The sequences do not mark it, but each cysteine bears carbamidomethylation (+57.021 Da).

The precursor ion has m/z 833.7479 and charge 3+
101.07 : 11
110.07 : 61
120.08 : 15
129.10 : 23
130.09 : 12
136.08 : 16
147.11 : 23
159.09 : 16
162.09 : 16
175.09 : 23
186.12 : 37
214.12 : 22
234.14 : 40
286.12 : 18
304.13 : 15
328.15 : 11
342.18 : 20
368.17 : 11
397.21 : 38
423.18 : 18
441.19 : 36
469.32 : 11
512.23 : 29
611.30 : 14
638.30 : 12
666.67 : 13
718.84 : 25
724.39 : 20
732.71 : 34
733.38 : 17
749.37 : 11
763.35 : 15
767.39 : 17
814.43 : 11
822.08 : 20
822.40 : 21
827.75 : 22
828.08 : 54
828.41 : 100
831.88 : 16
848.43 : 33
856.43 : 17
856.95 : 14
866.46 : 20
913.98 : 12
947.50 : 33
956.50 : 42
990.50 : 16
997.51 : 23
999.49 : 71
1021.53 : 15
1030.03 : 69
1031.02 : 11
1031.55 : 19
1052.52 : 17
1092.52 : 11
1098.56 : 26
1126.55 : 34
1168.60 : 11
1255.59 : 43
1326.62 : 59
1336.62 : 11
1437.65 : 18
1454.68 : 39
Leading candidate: [Acetyl]-FNHFSLTLNTNHGHILVDYSK - 99%
PTMs: acetylation on the N-terminus; Error: -5.0 ppm; Matched intensity: 53%; Bonds covered: 13 of 20; Species: Homo sapiens
Peak assignments: 828.41 (prec-NH3³⁺ M+1); 1030.03 (y18²⁺); 110.07 (Imm-H); 828.08 (prec-NH3³⁺); 956.50 (y17²⁺); 234.14 (y2); 397.21 (y3); 441.19 (b3); 732.71 (y19³⁺); 947.50 (y17-H2O²⁺); 512.23 (y4); 1098.56 (y19²⁺); 129.10 (y1-H2O); 147.11 (y1); 827.75 (prec-H2O³⁺); 724.39 (y6); 1031.55 (y9); 423.18 (b3-H2O); 286.12 (b2-H2O); 136.08 (Imm-Y); 831.88 (b14²⁺); 162.09 (a1); 120.08 (Imm-F); 304.13 (b2); 1021.53 (y18-NH3²⁺); 611.30 (y5); 130.09 (y1-NH3); 1168.60 (y10); 749.37 (y13²⁺)

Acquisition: Species of origin: Homo sapiens. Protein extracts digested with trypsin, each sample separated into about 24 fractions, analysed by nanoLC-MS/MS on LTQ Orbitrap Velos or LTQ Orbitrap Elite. The sample was digested using trypsin. The data were collected using HCD fragmentation.